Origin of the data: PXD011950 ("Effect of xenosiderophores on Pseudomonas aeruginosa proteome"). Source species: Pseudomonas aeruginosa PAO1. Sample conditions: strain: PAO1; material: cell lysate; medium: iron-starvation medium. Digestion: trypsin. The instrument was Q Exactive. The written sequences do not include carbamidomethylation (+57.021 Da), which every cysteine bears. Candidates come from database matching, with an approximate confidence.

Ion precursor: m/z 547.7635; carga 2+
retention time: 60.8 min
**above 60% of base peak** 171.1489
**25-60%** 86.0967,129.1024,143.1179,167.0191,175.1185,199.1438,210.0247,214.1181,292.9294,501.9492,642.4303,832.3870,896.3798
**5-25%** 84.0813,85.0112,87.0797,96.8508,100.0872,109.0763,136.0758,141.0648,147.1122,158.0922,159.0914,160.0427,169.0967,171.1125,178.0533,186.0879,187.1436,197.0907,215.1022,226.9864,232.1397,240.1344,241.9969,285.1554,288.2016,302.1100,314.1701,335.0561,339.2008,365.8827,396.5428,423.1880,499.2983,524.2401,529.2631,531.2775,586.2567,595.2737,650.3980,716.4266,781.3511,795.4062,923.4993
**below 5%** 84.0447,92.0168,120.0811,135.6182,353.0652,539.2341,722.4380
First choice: VVDWATM(ox)EK (near certain)
PTMs: oxidation on M7
Theoretical neutral mass: 1093.5114 Da
Precursor mass error: +1.0 ppm
Intensity explained: 29%
Cleavages seen: 6 of 8
Organism: Pseudomonas aeruginosa
Measured neutral mass: 1093.512 Da
Residues the ladder does not order: M7-E8
Fragment annotation: 84.0447 imm(E-H2O), 84.0813 imm(K-NH3), 129.1024 y1-H2O, 147.1122 y1, 159.0914 imm(W), 171.1489 a2, 199.1438 b2, 314.1701 b3, 423.1880 y3, 524.2401 y4, 531.2775 y5-CH4SO, 595.2737 y5, 781.3511 y6, 896.3798 y7